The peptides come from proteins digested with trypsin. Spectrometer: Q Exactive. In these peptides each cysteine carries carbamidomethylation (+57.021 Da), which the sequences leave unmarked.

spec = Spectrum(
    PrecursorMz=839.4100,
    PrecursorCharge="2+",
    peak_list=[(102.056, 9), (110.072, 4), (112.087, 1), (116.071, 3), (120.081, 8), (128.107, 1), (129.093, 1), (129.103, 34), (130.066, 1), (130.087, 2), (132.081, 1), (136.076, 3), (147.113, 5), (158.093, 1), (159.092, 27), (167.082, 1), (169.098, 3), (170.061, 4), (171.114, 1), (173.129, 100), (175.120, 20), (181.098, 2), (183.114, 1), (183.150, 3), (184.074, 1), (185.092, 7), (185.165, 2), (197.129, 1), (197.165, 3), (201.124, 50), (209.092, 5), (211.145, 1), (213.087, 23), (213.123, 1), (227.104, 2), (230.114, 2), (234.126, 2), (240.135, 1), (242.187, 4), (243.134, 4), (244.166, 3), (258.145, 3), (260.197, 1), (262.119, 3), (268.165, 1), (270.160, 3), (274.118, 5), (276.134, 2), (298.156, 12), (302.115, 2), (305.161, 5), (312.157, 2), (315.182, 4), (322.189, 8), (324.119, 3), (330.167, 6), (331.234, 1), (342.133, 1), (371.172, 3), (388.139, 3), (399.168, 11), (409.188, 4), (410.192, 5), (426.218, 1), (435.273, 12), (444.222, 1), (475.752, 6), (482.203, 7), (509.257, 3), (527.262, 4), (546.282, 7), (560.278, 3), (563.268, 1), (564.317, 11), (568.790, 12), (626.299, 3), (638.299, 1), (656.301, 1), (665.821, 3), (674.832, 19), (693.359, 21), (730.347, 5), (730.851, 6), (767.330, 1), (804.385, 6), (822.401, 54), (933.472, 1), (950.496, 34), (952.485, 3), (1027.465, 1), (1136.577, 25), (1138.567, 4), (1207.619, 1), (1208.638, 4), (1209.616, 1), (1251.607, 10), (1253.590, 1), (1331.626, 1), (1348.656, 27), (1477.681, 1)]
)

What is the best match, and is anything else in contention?
  SLEPDWKEEEIFR	0.99

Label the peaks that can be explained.
| m/z | ion |
|---|---|
| 173.129 | a2+ |
| 822.401 | y6+ |
| 201.124 | b2+ |
| 950.496 | y7+ |
| 1348.656 | y10+ |
| 159.092 | W immonium |
| 1136.577 | y8+ |
| 213.087 | internal PD |
| 693.359 | y5+ |
| 175.120 | y1+ |
| 674.832 | y10++ |
| 435.273 | y3+ |
| 568.790 | y8++ |
| 564.317 | y4+ |
| 399.168 | internal PDW |
| 1251.607 | y9+ |
| 102.056 | E immonium |
| 120.081 | F immonium |
| 322.189 | y2+ |
| 185.092 | internal PD-CO |
| 730.851 | y11-H2O++ isotope |
| 475.752 | y7++ |
| 330.167 | b3+ |
| 804.385 | y6-H2O+ |
| 305.161 | y2-NH3+ |
| 730.347 | y11-H2O++ |
| 209.092 | internal EP-H2O |
| 274.118 | internal DW-CO |
| 315.182 | internal WK |
| 527.262 | internal PDWK |
| 243.134 | internal LE |
| 258.145 | internal KE |
| 560.278 | y8-NH3++ |
| 324.119 | internal EPD-H2O |
| 665.821 | y10-H2O++ |
| 388.139 | internal EEE |
| 302.115 | internal DW |
| 227.104 | internal EP |
| 312.157 | b3-H2O+ |
| 656.301 | internal PDWKE |
| 240.135 | internal KE-H2O |
| 183.114 | b2-H2O+ |
| 933.472 | y7-NH3+ |
| 112.087 | R-NH3 immonium |
| 1331.626 | y10-NH3+ |
| 158.093 | y1-NH3+ |
| 426.218 | internal WKE-H2O |
| 444.222 | internal WKE |
| 342.133 | internal EPD |

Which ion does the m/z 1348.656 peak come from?
mz=1348.656; ion=y10+; description=the last 10 residues (PDWKEEEIFR), charge 1+

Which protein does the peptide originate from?
Glucose-6-phosphate 1-dehydrogenase (NCU09111, Q7RV86), residues 172 to 184.